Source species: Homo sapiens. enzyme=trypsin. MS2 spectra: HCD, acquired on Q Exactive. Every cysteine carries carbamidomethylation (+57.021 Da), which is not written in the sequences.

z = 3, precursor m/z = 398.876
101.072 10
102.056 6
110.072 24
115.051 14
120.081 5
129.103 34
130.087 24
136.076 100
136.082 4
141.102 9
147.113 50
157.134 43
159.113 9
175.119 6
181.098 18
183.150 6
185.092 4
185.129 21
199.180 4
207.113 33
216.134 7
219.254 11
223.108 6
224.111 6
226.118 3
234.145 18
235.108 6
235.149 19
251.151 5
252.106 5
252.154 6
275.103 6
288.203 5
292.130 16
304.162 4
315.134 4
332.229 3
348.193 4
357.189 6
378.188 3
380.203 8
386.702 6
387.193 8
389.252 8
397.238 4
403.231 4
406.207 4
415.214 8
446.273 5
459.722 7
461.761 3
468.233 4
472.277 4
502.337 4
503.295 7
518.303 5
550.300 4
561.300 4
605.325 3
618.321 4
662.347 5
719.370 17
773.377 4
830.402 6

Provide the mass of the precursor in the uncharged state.
Applying (m/z − 1.00728) × 3 yields 1193.606 Da.

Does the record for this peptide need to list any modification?
Yes. Modification(s): a diglycine remnant of ubiquitin on K8.

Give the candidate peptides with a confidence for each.
  LAYQTDNK[GG]K, confident

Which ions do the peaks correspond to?
147.11 [y1], 389.25 [y2], 503.30 [y3], 252.15 [y3²⁺], 618.32 [y4], 719.37 [y5], 185.13 [b2], 348.19 [b3], 129.10 [y1-H2O], 130.09 [y1-NH3], 830.40 [y6-NH3], 415.21 [y6-H2O²⁺], 157.13 [a2], 207.11 [internal AY-CO], 235.11 [internal AY], 292.13 [internal YQ], 357.19 [internal NK[GG]], 101.07 [imm. Q], 136.08 [imm. Y]

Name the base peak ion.
You are looking at imm. Y at m/z 136.076, which corresponds to the immonium ion of tyrosine.